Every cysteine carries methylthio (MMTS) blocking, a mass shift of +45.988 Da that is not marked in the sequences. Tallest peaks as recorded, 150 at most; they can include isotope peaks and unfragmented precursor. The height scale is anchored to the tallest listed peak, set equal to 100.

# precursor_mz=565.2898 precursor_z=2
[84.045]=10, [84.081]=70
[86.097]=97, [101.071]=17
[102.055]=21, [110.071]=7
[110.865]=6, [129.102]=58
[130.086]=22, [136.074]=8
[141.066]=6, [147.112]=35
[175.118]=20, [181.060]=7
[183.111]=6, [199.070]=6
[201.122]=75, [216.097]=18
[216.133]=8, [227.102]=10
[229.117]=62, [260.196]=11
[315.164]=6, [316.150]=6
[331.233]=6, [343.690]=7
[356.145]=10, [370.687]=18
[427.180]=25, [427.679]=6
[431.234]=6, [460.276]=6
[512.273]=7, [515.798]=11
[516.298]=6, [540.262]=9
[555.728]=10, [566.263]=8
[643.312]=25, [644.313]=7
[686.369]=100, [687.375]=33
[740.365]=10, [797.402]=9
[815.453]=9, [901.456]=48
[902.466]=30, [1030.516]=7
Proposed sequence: VESQPEEALK
Match probability: 0.99
Other possibilities: n/a
Calculated monoisotopic mass: 1128.5663 Da | Precursor mass error: -1.1 ppm | Share of listed intensity explained: 79% | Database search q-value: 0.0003 | Neutral mass: 1128.565 Da | Order not fixed by the main ion series: V1-E2, P5-E6
Annotated peaks:
84.045: E-H2O immonium
84.081: K-NH3 immonium
86.097: L/I immonium
101.071: Q immonium
102.055: E immonium
129.102: y1-H2O+
130.086: y1-NH3+
147.112: y1+
201.122: a2+
216.097: int SQ
227.102: int PE
229.117: b2+
260.196: y2+
316.150: b3+
331.233: y3+
343.690: y6++
356.145: int PEE
427.180: b4-NH3+
460.276: y4+
540.262: int PEEAL
686.369: y6+
687.375: y6+ 13C
797.402: y7-NH3+
901.456: y8+
902.466: y8+ 13C

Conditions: Biological source: Saccharomyces cerevisiae. The sample: material: whole cell lysate, affinity pulldown eluate; medium: YPD; time: mid-exponential phase. The peptides result from digestion with trypsin. Measured on Q Exactive.